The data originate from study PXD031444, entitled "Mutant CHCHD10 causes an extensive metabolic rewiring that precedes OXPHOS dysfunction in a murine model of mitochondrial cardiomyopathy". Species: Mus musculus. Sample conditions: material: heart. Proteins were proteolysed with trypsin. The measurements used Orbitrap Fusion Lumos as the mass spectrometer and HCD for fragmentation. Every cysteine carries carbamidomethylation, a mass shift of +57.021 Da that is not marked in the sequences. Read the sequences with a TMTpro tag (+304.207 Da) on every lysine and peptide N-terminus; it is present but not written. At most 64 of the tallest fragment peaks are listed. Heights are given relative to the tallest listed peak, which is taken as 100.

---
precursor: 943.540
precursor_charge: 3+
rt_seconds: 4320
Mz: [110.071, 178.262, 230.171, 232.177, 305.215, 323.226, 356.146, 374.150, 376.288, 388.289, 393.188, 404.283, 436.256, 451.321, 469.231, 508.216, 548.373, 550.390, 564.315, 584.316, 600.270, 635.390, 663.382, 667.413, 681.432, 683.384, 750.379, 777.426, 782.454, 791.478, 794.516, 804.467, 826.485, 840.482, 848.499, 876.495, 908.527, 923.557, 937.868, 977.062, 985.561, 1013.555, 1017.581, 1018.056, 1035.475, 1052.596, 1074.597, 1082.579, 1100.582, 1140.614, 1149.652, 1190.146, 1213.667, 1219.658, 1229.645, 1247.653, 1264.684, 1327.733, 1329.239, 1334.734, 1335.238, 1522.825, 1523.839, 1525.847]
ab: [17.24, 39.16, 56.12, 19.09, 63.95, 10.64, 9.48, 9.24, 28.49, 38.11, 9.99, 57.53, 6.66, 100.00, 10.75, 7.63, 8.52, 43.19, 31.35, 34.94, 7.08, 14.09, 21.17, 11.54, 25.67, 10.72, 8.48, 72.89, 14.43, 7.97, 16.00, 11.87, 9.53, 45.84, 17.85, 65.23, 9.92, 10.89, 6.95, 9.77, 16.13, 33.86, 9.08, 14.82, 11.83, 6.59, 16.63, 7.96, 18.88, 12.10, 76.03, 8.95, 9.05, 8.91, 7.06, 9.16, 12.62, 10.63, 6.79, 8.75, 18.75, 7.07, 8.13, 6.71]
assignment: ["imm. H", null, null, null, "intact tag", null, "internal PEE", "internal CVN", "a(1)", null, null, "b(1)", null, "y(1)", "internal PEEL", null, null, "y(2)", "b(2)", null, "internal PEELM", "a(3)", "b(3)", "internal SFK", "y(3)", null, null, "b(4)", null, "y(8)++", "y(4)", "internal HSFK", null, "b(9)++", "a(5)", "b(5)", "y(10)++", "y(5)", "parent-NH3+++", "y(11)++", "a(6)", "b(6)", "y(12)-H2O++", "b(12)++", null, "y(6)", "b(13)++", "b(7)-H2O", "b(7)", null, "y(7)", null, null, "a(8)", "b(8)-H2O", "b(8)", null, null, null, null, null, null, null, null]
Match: VCVNVHSFKPEELMVK (99%)
Modified residues: only the fixed ones; Formula: C109[13C]21H213N25[15N]6O33S2; Monoisotopic mass: 2827.5910 Da; Bonds covered: 15 of 15; Protein: Heat shock protein beta-8 (Hspb8, Q9JK92); Position in protein: 98-113; Species: Mus musculus; Stretches of unproven order: none